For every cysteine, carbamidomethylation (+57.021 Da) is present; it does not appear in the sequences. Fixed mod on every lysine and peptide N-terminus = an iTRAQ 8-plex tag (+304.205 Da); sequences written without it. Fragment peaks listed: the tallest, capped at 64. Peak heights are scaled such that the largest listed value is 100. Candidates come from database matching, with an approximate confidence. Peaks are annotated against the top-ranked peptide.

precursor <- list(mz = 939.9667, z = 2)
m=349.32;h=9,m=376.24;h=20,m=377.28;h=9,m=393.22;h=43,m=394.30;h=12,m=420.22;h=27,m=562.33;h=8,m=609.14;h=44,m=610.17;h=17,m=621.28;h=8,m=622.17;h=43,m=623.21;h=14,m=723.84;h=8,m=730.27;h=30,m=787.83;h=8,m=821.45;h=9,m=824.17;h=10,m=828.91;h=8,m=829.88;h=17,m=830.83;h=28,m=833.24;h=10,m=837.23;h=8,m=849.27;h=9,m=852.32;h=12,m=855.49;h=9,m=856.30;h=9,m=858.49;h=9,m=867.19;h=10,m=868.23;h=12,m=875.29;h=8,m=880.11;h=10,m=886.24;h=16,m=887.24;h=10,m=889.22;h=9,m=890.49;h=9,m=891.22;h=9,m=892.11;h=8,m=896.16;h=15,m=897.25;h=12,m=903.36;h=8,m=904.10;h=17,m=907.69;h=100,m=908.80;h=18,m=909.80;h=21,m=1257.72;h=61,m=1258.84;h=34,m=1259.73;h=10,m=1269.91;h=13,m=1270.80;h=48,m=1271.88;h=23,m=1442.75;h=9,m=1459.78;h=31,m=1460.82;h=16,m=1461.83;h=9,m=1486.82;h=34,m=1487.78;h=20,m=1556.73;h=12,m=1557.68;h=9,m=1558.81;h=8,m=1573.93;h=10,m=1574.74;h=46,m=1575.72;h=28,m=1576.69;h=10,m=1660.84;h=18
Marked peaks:
- y2, 393.22
- y4, 609.14
- y7, 1257.72
- y9, 1459.78
- y9(2+), 730.27
- b1, 420.22
- b3, 622.17
- b6, 1270.80
- b8, 1486.82
- y2-17, 376.24
- y9-17, 1442.75
- y2+i, 394.30
- y4+i, 610.17
- b3+i, 623.21
- y7+i, 1258.84
- b6+i, 1271.88
- y9+i, 1460.82
- b8+i, 1487.78
Putative peptide: DSDKTDTDW[Dioxidation]R
ID confidence: fairly confident, 85%
Also possible: none found
Modified residues: dioxidation on W9 | Theoretical neutral mass: 1877.9217 Da | Matched intensity: 45% | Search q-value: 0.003 | Measured neutral mass: 1877.919 Da | Order not shown by the fragments: S2-D3, K4-D6, T7-D8, W9-R10

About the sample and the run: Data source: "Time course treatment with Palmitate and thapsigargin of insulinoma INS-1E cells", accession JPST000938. Sample from Rattus rattus. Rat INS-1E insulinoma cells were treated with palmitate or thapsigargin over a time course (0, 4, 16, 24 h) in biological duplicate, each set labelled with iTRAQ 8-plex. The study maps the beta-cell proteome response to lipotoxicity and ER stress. Recorded for this sample: material: INS-1E insulinoma cells; strain: INS-1E. Digestion: trypsin. Peptides were fragmented with CID and the spectra were recorded on LTQ Orbitrap Velos. Low-resolution MS/MS; allow 0.5 m/z on fragment masses.